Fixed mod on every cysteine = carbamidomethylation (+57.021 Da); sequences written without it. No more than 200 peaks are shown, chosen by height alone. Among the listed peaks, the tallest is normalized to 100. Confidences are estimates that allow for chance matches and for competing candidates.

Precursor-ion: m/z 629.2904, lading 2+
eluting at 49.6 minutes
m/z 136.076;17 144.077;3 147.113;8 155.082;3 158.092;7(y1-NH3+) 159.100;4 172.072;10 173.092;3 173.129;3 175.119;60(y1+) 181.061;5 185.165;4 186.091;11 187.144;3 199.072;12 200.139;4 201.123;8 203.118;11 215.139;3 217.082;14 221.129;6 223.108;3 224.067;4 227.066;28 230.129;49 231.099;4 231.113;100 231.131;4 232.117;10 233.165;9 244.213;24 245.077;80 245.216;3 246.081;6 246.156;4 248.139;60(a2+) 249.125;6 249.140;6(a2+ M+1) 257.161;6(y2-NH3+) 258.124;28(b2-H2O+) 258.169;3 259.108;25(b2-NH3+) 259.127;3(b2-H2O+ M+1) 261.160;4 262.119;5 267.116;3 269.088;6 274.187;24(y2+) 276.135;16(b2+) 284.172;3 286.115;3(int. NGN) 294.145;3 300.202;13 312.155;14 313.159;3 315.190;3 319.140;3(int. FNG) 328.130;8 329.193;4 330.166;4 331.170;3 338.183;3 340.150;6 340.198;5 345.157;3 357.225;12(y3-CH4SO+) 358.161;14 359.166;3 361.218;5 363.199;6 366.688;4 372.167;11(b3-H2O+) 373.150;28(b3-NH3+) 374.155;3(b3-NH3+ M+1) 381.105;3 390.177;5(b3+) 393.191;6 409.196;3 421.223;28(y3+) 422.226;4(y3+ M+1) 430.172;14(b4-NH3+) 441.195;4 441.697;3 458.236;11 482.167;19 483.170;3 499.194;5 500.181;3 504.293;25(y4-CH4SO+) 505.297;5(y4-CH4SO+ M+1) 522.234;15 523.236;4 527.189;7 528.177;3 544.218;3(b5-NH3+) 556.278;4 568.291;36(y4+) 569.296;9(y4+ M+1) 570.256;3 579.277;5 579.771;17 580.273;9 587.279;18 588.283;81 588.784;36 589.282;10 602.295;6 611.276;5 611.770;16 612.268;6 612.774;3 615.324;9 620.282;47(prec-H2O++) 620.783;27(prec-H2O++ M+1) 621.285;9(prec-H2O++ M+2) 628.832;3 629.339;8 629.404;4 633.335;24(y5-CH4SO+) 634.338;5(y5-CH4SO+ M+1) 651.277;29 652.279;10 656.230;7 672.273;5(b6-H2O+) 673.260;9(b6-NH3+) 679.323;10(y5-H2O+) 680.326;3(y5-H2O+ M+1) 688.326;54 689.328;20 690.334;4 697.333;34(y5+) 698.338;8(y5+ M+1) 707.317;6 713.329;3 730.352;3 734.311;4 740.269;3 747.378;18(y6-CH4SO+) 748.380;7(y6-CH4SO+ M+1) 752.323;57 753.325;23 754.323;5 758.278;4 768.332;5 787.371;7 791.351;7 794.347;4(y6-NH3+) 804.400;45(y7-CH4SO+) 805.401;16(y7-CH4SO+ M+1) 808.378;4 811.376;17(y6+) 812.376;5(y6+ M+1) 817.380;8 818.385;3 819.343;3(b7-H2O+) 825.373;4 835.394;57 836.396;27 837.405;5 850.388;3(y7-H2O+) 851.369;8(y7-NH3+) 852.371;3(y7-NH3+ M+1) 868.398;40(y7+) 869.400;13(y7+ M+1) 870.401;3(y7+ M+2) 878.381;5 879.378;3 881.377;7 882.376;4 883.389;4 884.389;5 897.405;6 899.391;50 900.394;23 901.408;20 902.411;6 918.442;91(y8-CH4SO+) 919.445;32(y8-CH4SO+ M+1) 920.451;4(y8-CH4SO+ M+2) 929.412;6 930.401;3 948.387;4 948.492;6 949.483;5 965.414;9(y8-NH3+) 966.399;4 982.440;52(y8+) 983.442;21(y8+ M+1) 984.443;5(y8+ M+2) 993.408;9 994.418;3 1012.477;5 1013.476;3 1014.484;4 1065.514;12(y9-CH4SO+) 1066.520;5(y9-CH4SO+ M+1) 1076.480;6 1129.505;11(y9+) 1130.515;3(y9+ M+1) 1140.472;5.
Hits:
* QFNGNEFM(ox)VR: 99%
Formula: C54H80N16O17S | Calculated monoisotopic mass: 1256.5608 Da | Explained intensity: 41% | Backbone bonds with an ion: 9 of 9 | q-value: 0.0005 | Species: Entamoeba histolytica | Neutral mass: 1256.566 Da | Order not shown by the fragments: none
Looks chimeric with: EDIFTEEM(ox)AR, charge 2, m/z 628.78; its peaks: b2+ 245.077, y2+ 246.156, b3+ 358.161, y3+ 393.191, y4+ 522.234, y5+ 651.277, y6+ 752.323, y7+ 899.391, y8+ 1012.477

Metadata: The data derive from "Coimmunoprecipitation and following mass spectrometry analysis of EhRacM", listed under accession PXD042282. Organism of origin: Entamoeba histolytica HM-1:IMSS. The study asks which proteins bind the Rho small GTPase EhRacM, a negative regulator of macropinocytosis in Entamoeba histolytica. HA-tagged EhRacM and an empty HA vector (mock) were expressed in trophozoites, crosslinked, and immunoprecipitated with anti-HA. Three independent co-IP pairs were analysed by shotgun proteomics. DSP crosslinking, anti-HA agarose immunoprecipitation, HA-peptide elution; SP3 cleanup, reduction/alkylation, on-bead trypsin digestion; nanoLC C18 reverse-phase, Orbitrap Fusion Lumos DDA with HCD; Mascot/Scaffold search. Conditions of this sample: strain: HM-1:IMSS; material: trophozoites; genotype: empty vector (pEhEx-HA mock); treatment: DSP crosslinking; medium: BIS medium; extract: anti-HA co-immunoprecipitation eluate. Protein cleavage by trypsin. The instrument was Orbitrap Fusion Lumos.